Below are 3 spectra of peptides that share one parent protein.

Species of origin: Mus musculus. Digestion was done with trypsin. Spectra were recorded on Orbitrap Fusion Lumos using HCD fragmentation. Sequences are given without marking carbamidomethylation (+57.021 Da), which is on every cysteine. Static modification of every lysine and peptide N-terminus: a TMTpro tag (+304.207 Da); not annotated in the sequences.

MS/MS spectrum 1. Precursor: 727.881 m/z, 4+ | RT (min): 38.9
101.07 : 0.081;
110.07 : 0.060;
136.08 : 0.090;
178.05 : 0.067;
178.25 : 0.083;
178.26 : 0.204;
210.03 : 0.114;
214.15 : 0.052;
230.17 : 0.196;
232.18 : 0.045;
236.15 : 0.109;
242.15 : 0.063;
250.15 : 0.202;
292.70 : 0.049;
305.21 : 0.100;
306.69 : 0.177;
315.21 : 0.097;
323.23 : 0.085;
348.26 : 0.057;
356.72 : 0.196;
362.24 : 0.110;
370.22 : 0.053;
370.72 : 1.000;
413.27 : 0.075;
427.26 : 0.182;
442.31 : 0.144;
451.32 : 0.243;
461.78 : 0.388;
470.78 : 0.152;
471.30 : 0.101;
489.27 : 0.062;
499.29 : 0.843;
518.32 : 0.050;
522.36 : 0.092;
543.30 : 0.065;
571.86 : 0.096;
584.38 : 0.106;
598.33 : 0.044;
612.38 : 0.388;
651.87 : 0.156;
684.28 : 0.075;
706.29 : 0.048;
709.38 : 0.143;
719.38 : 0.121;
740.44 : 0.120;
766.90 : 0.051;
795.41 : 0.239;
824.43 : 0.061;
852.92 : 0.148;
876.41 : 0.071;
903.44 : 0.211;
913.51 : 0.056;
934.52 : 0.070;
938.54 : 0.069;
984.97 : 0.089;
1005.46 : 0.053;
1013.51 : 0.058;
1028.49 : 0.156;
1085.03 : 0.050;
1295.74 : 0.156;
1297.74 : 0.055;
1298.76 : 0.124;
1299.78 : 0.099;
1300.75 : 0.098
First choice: GHIQLSYTDGDDCGSDKK
Estimated probability: 99%
Peak annotations: {"451.32": "y1+", "442.31": "y2++", "571.86": "y5++", "651.87": "y6++", "709.38": "y7++", "766.90": "y8++", "795.41": "y9++", "852.92": "y10++", "903.44": "y11++", "984.97": "y12++", "1028.49": "y13++", "1085.03": "y14++", "362.24": "b1+", "499.29": "b2+", "250.15": "b2++", "612.38": "b3+", "306.69": "b3++", "740.44": "b4+", "370.72": "b4++", "427.26": "b5++", "470.78": "b6++", "461.78": "b6-H2O++", "543.30": "b7-H2O++", "471.30": "a2+", "584.38": "a3+", "214.15": "internal IQ-CO", "242.15": "internal IQ", "101.07": "Imm-Q", "110.07": "Imm-H", "136.08": "Imm-Y", "305.21": "cleaved tag"}

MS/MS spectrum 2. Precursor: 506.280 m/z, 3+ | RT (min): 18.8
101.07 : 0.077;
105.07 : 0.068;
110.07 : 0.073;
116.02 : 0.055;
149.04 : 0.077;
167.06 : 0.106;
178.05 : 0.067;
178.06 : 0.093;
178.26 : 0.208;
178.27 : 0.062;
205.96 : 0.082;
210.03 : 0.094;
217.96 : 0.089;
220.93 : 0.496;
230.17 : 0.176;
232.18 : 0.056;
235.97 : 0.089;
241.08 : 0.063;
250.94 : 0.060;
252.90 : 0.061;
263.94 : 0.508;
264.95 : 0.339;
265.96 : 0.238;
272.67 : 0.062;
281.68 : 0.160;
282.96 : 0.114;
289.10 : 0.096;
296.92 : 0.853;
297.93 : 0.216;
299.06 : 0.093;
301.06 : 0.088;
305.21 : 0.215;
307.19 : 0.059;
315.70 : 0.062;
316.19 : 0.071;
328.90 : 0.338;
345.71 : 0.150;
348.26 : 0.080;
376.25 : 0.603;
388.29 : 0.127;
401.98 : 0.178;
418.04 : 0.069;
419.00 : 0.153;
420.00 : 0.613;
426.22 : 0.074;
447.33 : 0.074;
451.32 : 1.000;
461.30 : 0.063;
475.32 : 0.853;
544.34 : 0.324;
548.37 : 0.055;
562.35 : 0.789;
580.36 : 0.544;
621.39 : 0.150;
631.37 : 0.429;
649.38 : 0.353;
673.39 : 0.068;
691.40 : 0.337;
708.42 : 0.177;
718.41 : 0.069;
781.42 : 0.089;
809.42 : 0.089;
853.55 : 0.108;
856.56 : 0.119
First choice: AVSSCQEK
Estimated probability: 99%
Peak annotations: {"451.32": "y1+", "580.36": "y2+", "708.42": "y3+", "376.25": "b1+", "475.32": "b2+", "562.35": "b3+", "649.38": "b4+", "809.42": "b5+", "281.68": "y2-H2O++", "691.40": "y3-NH3+", "345.71": "y3-H2O++", "426.22": "y4-NH3++", "544.34": "b3-H2O+", "631.37": "b4-H2O+", "348.26": "a1+", "447.33": "a2+", "621.39": "a4+", "781.42": "a5+", "289.10": "internal CQ", "101.07": "Imm-Q", "305.21": "cleaved tag"}

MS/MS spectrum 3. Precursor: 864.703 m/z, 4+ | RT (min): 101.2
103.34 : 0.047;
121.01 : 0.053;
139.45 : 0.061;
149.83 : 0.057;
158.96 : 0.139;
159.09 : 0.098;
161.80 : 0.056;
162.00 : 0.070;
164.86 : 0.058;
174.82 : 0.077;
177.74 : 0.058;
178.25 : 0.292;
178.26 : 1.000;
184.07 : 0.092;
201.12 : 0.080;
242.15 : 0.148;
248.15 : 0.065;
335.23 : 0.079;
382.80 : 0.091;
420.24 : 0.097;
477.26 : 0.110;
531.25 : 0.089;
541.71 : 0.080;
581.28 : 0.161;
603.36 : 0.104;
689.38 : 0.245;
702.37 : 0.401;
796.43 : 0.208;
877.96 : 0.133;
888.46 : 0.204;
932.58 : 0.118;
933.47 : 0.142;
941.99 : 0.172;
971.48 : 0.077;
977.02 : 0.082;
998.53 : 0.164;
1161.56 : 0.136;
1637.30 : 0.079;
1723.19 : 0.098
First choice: DGPQWTDGVTVLQYVDGDLCPDKIR
Estimated probability: 99%
Peak annotations: {"932.58": "y5+", "603.36": "y7++", "689.38": "y9++", "796.43": "y11++", "877.96": "y12++", "941.99": "y13++", "998.53": "y14++", "420.24": "b1+", "477.26": "b2+", "702.37": "b4+", "888.46": "b5+", "1161.56": "b8+", "933.47": "y13-NH3++", "971.48": "b6-H2O+", "201.12": "internal VT", "242.15": "internal LQ", "159.09": "Imm-W"}

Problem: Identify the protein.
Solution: Cation-independent mannose-6-phosphate receptor (Igf2r, Q07113).